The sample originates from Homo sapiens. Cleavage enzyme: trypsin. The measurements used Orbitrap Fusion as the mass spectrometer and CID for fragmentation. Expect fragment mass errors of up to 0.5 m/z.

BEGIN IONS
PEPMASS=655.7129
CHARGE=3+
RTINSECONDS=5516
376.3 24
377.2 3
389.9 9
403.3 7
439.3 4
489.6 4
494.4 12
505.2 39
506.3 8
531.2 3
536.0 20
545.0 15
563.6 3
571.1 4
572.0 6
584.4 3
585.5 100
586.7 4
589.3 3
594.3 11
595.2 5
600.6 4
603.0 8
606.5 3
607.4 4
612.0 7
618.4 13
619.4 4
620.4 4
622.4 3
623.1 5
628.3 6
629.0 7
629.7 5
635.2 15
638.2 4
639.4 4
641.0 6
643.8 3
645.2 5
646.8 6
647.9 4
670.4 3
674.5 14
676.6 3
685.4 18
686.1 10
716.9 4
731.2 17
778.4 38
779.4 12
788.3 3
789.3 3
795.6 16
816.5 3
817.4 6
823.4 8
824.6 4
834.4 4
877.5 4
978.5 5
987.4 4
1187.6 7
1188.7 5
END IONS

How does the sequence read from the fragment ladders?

The uncharged mass of the precursor at m/z 655.7129 (3+) is 1964.117 Da.

The y-ion series, read from the C-terminus, with a start of 19.018 (water plus a proton):
y1 376.3: +357.3 = K(+229.16)
y2 505.2: +128.9 = E
y3 618.4: +113.2 = L/I
y4 778.4: +160.0 = C(+57.02)
y5 877.5: +99.1 = V
y6 978.5: +101.0 = T
Interval from the last y ion to the full peptide (MH+): 986.6 = a gap, left open

For the b series, read from the N-terminus and start from a proton (1.007):
b? 670.4: +669.4 = a gap, left open
b? 817.4: +147.0 = F
b? 1187.6: +370.2 = a gap, left open

The complement of y 978.5 lies 170.2 from b 817.4: a gap (could be A + V, or G + L/I, in either order)

Reading, N- to C-terminus: <669.4>F<170.2>TVC(cam)LEK(tmt) (unresolved stretches are given as masses). L stands for leucine or isoleucine, which have the same mass.

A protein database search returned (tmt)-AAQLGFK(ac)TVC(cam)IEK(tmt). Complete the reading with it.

669.4 Da is (tmt)-AAQLG, whose residues add up to 669.401.
170.2 Da is K(ac), whose residues add up to 170.106.
Its calculated mass is 1964.117 Da, and the precursor gives 1964.117.

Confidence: confident, 99%
Explained peaks: 376.3 -> y_1 | 505.2 -> y_2 | 618.4 -> y_3 | 778.4 -> y_4 | 389.9 -> y_4^2 | 877.5 -> y_5 | 978.5 -> y_6 | 670.4 -> b_5 | 817.4 -> b_6 | 494.4 -> b_7^2 | 545.0 -> b_8^2 | 1187.6 -> b_9 | 594.3 -> b_9^2 | 674.5 -> b_10^2 | 731.2 -> b_11^2 | 795.6 -> b_12^2 | 536.0 -> b_8-H2O^2 | 585.5 -> b_9-H2O^2 | 377.2 -> y_1+i | 506.3 -> y_2+i | 619.4 -> y_3+i | 779.4 -> y_4+i | 1188.7 -> b_9+i